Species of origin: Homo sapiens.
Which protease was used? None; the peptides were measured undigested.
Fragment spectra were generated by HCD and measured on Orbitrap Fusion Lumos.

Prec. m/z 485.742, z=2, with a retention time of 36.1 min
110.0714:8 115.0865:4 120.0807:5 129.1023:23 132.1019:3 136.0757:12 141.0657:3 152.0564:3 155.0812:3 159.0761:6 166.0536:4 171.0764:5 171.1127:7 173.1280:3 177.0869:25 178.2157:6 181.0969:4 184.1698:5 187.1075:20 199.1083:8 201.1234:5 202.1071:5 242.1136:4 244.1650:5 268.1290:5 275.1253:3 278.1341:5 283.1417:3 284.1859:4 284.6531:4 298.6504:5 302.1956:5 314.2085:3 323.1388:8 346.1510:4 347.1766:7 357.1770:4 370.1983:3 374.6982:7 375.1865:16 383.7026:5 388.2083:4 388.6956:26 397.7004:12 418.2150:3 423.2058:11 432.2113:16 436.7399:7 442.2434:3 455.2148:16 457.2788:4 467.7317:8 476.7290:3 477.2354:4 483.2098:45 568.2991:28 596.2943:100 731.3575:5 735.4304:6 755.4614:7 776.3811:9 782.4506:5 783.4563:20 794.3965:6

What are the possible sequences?
(pyro)-QPHHIPTSA
Match confidence: almost certain

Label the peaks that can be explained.
| m/z | ion |
|---|---|
| 110.0714 | H immonium |
| 159.0761 | y_2-H2O |
| 171.1127 | internal PT-CO |
| 177.0869 | y_2 |
| 181.0969 | a_2 |
| 199.1083 | internal PT |
| 275.1253 | internal HH |
| 278.1341 | y_3 |
| 298.6504 | b_5²⁺ |
| 346.1510 | b_3 |
| 347.1766 | b_6²⁺ |
| 357.1770 | y_4-H2O |
| 375.1865 | y_4 |
| 388.2083 | internal HHI |
| 388.6956 | b_7-H2O²⁺ |
| 397.7004 | b_7²⁺ |
| 432.2113 | b_8-H2O²⁺ |
| 455.2148 | a_4 |
| 483.2098 | b_4 |
| 568.2991 | a_5 |
| 596.2943 | b_5 |
| 776.3811 | b_7-H2O |
| 794.3965 | b_7 |

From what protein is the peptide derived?
LIM and SH3 domain protein 1 (LASP1, Q14847), residues 160 to 168.

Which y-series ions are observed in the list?
y2, y3 and y4.

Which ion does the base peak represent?
Assignment for m/z 596.2943: b_5, i.e. the first 5 residues (QPHHI), charge 1+.